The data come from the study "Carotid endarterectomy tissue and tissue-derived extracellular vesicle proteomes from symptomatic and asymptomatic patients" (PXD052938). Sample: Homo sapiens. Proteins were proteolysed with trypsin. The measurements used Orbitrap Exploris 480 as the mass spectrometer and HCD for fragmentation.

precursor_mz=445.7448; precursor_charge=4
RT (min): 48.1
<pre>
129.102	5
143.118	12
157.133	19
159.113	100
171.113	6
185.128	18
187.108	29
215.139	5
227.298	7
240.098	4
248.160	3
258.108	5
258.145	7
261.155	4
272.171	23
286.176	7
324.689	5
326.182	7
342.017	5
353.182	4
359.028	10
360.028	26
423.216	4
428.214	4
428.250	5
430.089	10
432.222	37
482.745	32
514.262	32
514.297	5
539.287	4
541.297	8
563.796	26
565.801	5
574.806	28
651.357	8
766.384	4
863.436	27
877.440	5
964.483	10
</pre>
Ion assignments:
261.155,y2 +NK
514.262,y9^2
563.796,y10^2 +V
171.113,b2 +GL
428.214,b4 +EQ
541.297,b5 +L
129.102,y1-18
143.118,a2
Potential peptides:
#1 GLEQLLVGGSHLK[+58.0055]ENK (35%)
Measured neutral mass: 1778.950 Da